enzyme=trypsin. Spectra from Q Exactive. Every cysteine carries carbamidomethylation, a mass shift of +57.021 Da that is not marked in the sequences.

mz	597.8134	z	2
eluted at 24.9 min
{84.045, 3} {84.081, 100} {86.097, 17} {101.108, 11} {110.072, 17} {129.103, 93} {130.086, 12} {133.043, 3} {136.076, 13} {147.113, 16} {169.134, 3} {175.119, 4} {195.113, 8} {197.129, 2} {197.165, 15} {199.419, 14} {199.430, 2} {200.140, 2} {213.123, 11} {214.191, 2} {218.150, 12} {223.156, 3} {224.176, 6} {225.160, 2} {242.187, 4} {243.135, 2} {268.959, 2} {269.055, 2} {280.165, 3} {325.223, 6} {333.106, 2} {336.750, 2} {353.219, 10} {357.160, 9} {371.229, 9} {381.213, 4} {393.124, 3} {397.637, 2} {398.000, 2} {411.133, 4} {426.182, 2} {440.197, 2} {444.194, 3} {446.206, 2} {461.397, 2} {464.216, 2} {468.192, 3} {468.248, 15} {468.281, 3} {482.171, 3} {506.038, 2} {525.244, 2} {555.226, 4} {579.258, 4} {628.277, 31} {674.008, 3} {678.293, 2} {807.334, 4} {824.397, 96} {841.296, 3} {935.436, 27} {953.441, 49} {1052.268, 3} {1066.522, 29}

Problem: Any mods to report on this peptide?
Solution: No, there is none to report.

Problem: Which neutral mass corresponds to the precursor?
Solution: 1193.612 Da, which is the difference m/z − 1.00728 multiplied by 2.

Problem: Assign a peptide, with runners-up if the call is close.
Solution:
1. KIEPVCSYAK: very high

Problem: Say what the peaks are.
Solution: 84.045 is immonium E-H2O; 84.081 is immonium K-NH3; 86.097 is immonium L/I; 101.108 is a1; 129.103 is y1-H2O; 130.086 is y1-NH3; 133.043 is immonium C(cam); 136.076 is immonium Y; 147.113 is y1; 169.134 is internal-PV-CO; 197.129 is internal-PV; 200.140 is y2-H2O; 214.191 is a2; 218.150 is y2; 224.176 is b2-H2O; 225.160 is b2-NH3; 242.187 is b2; 243.135 is internal-IE; 353.219 is b3-H2O; 357.160 is internal-PVC; 371.229 is b3; 381.213 is y3; 393.124 is internal-CSY-H2O; 411.133 is internal-CSY; 444.194 is internal-PVCS; 468.248 is y4; 468.281 is b4; 482.171 is internal-CSYA; 628.277 is y5; 678.293 is internal-PVCSYA; 824.397 is y7; 935.436 is y8-H2O; 953.441 is y8; 1066.522 is y9

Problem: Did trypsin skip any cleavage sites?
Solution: 1 (after K1).

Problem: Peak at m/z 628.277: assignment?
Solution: That's y5 at m/z 628.277, in other words the last 5 residues (CSYAK), charge 1+.

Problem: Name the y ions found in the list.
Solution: y1, y2, y3, y4, y5, y7, y8 and y9.